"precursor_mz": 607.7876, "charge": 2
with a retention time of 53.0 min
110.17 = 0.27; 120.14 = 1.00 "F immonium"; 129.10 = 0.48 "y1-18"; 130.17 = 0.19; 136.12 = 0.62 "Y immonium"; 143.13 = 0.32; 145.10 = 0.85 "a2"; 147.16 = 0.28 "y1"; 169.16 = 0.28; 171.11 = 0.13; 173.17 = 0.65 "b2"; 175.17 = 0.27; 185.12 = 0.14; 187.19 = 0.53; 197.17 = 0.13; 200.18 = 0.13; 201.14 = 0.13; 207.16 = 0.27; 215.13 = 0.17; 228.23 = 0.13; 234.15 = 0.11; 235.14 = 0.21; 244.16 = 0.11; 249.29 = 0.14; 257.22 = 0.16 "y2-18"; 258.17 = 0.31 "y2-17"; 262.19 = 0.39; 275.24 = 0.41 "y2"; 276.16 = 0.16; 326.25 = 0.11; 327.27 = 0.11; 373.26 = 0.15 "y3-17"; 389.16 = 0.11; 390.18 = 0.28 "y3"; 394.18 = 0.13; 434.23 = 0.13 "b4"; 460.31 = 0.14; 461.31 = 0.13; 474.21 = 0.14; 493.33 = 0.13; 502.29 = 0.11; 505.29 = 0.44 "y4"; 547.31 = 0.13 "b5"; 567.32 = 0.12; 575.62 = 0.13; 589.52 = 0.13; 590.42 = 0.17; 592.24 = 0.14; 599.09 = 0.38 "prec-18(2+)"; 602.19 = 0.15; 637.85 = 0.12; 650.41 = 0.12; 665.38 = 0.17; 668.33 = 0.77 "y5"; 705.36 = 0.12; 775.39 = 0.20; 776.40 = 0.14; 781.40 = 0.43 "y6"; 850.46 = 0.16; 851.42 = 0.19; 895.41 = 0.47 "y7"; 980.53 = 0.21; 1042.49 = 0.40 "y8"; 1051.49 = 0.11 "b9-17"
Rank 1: TAFNLYDDQK
Match confidence: near certain
Other candidates: n/a
Mods: none
Chemical formula: C54H79N13O19
Precursor error: -0.7 ppm
Intensity explained: 53%
Backbone bonds with an ion: 8 of 9
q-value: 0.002
Neutral mass: 1213.561 Da

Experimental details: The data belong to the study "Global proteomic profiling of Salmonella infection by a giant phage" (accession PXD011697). The sample is from Salmonella phage SPN3US. Recorded for this sample: material: cells; medium: M9CA medium with glucose. The peptides come from proteins digested with trypsin. Acquisition was done on Orbitrap Fusion Lumos. Fragment masses are of low resolution, good to about 0.5 m/z.